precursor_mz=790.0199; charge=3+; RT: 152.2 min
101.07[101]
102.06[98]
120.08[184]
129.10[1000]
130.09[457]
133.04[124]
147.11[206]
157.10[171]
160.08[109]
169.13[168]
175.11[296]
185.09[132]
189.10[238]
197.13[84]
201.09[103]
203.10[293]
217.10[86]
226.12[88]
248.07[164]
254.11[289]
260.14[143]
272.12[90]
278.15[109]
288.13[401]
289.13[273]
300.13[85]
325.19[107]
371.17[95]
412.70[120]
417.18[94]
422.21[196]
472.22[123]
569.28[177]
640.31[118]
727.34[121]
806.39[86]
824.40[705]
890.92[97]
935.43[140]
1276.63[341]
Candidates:
#1 TTS(+79.97)FAESC(+57.02)KPVQQPSAFGSMK | likely
#2 TTSFAES(+79.97)C(+57.02)KPVQQPSAFGSMK | long shot
#3 TT(+79.97)SFAESC(+57.02)KPVQQPSAFGSMK | long shot
From protein: Glycogen synthase kinase-3 beta (GSK3B, P49841); Protein positions: 7-27; Measured neutral mass: 2367.038 Da
Annotated peaks (best match): y1 147.11; y2 278.15; y4 422.21; y5 569.28; y6 640.31; y7 727.34; y8 824.40; y8^2+ 412.70; y12 1276.63; y16^2+ 890.92; b2 203.10; y1-H2O 129.10; y1-NH3 130.09; y8-H2O 806.39; y9-NH3 935.43; b2-H2O 185.09; b3-H3PO4 272.12; a2 175.11; int PV-CO 169.13; int PV 197.13; int AE 201.09; int QP 226.12; int SC(+57.02) 248.07; int C(+57.02)K 289.13; int PVQ 325.19; imm Q 101.07; imm E 102.06; imm F 120.08; imm C(cam) 133.04

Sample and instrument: Organism(s): Homo sapiens. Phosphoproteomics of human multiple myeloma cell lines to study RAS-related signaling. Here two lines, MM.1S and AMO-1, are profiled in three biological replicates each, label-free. Recorded for this sample: health: multiple myeloma; strain: AMO-1; extract: phosphopeptide enrichment (Fe3+-IMAC). The proteins were cleaved with trypsin. Spectra from Q Exactive Plus, fragmentation method HCD.